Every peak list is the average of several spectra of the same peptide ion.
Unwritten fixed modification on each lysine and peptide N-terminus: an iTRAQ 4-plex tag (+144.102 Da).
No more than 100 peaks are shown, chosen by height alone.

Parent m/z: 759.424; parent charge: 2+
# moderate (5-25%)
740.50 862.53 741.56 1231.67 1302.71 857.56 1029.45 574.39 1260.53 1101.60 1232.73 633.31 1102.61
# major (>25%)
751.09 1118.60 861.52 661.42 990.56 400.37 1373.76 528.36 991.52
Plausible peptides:
  AAIQETVSATLNR: 99%
PTMs: only the fixed ones; Monoisotopic mass: 1516.8331 Da; Species: Arabidopsis thaliana; Residues the ladder does not order: T6-V7, A9-R13
Peak labels:
y5: 574.39
y6: 661.42
y8: 861.52
y9: 990.56
y10: 1118.60
y11: 1231.67
y12: 1302.71
b3: 400.37
b4: 528.36
b7: 857.56
y10-NH3: 1101.60
b6-H2O: 740.50
y8 iso1: 862.53
y9 iso1: 991.52
y10-NH3 iso1: 1102.61
y11 iso1: 1232.73

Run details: The sample was obtained from Arabidopsis thaliana. The method of fragmentation was CID. Fragment tolerance: 0.5 m/z.